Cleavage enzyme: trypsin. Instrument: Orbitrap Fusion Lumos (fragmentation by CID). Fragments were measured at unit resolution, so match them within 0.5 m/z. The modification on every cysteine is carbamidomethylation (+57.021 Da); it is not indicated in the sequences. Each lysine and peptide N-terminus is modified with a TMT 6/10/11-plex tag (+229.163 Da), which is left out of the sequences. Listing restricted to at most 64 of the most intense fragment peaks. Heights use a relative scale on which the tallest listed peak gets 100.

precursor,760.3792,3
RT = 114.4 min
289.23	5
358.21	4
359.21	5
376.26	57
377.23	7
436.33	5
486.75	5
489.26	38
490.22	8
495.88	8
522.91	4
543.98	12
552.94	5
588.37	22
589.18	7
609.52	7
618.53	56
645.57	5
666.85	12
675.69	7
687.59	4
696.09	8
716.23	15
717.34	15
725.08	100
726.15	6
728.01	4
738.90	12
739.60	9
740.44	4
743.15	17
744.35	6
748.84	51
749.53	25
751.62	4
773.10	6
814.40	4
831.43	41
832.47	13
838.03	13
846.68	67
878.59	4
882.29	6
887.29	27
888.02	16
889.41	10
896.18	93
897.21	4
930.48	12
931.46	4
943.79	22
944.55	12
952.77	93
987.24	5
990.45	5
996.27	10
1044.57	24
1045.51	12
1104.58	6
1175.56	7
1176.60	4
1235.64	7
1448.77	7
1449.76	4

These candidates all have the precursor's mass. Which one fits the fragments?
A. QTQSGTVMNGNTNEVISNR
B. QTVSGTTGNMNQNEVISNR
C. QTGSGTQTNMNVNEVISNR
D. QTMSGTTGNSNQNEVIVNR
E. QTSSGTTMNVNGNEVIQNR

QTGSGTQTNMNVNEVISNR (C).

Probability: 0.99
Fragment assignments: 725.08 = b12^2 | 896.18 = b15^2 | 952.77 = b16^2 | 846.68 = b14^2 | 376.26 = y3 | 618.53 = b10^2 | 831.43 = y7 | 489.26 = y4 | 1044.57 = y9 | 588.37 = y5 | 717.34 = y6 | 832.47 = y7 isotope | 930.48 = y8 | 1045.51 = y9 isotope | 543.98 = b9-H2O^2 | 889.41 = b7 | 996.27 = b17^2 | 696.09 = y12^2 | 490.22 = y4 isotope | 1235.64 = b10 | 589.18 = y5 isotope | 1448.77 = b12 | 1175.56 = y10 | 377.23 = y3 isotope | 1104.58 = b9 | 552.94 = b9^2 | 289.23 = y2 | 990.45 = b8 | 645.57 = y11^2 | 522.91 = y9^2 | 814.40 = y7-NH3 | 931.46 = y8 isotope | 1176.60 = y10 isotope | 1449.76 = b12 isotope